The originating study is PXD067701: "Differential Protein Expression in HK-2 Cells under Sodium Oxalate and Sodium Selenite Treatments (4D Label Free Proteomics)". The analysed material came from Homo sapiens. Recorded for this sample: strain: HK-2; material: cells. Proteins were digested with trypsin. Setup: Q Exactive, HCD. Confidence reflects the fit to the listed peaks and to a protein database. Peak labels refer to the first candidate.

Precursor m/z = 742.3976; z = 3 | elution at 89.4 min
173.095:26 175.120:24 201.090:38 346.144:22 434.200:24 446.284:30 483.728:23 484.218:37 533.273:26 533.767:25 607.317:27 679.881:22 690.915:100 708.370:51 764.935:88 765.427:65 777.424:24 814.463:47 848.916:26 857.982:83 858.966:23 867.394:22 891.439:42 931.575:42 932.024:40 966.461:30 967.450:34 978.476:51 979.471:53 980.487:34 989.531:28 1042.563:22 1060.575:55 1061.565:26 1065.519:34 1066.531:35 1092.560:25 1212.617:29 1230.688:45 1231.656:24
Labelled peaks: [(173.095, "a2"), (175.120, "y1"), (201.090, "b2"), (346.144, "b3-H2O"), (679.881, "y12^2"), (764.935, "y14^2"), (814.463, "y15^2"), (857.982, "y16^2"), (978.476, "b9-NH3"), (979.471, "b9-NH3+i"), (989.531, "y8"), (1042.563, "y9-H2O"), (1060.575, "y9"), (1230.688, "y11")]
Sequence: EAYFSVGLQGIAEKDIETVR, fairly confident
Elemental formula: C99H157N25O33
Monoisotopic mass: 2224.1376 Da
Mass error: +15.0 ppm
Explained intensity: 40%
Cleavages seen: 9 of 19
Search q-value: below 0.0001
Species: Homo sapiens
Measured neutral mass: 2224.171 Da
Order not shown by the fragments: E1-A2, Y3-F4, G7-L8, G10-I11, E13-V19